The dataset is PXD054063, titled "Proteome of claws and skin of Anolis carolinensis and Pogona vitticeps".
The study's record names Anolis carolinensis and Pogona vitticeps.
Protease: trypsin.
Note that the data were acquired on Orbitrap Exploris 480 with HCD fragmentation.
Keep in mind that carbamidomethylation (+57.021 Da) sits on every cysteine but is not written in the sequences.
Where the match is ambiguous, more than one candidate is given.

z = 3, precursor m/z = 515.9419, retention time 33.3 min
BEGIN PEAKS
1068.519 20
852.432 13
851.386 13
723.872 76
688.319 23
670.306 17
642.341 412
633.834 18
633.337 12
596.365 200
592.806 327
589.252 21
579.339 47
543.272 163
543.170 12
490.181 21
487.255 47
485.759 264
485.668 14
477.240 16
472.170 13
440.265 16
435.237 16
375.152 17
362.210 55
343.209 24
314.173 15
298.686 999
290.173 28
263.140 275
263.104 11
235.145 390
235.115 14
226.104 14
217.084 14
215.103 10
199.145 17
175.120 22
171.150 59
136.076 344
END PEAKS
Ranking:
* VYVVDTGTDPRAPR | firm, 99%
Modifications: none | Elemental formula: C67H108N20O22 | Precursor mass error: +5.9 ppm | Share of listed intensity explained: 94% | Backbone bonds with an ion: 9 of 13 | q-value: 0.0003 | Protein match: Methanethiol oxidase (LOC110081435, A0ABM5F4E6) | Residues: 86-99 | Neutral mass: 1544.804 Da
Peak identities:
136.076 imm Y
171.150 internal VV-CO
175.120 y1
199.145 internal VV
215.103 internal VD
217.084 internal DT
235.145 a2
263.140 b2
290.173 y5-NH3^2
298.686 y5^2
314.173 internal VVD
343.209 y3
362.210 b3
375.152 internal DTGT
435.237 y8^2
477.240 internal YVVD
485.759 y9^2
543.272 y10^2
579.339 y5-NH3
592.806 y11^2
596.365 y5
633.337 y12-H2O^2
633.834 y12-H2O^2 iso1
642.341 y12^2
723.872 y13^2
852.432 y8-NH3
1068.519 y10-NH3